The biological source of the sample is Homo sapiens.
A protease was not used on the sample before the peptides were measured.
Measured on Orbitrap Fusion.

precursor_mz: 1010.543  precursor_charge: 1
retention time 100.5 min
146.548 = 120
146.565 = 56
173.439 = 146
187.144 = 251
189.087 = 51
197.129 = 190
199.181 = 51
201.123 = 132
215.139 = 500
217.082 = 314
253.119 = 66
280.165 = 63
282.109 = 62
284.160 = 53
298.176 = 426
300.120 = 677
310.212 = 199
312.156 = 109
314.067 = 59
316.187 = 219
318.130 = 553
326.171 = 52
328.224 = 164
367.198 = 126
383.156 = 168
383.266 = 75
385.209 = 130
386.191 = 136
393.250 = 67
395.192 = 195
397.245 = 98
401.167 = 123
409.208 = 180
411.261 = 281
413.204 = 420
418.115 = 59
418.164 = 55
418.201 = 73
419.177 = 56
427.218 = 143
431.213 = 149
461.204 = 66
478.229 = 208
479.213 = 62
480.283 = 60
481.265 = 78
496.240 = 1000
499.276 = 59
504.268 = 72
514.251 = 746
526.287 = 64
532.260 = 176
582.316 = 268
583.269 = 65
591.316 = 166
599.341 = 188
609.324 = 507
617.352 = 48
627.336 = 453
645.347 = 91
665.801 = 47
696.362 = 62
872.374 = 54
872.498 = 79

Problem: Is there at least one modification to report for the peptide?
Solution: None.

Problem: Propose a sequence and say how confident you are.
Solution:
1. SETLTLLSF - 99%

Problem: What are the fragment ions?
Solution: {"189.087": "a_2", "217.082": "b_2", "253.119": "y_2", "298.176": "int. TLT-H2O", "310.212": "int. LTL-H2O", "316.187": "int. TLT", "318.130": "b_3", "328.224": "int. LTL", "413.204": "b_4-H2O", "431.213": "b_4", "504.268": "a_5", "514.251": "b_5-H2O", "532.260": "b_5", "617.352": "a_6", "627.336": "b_6-H2O", "645.347": "b_6"}

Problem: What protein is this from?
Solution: Rho guanine nucleotide exchange factor 17 (ARHGEF17, Q96PE2), residues 469 to 477.

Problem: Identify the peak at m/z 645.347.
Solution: m/z 645.347 is identified as b_6, representing the first 6 residues (SETLTL), charge 1+.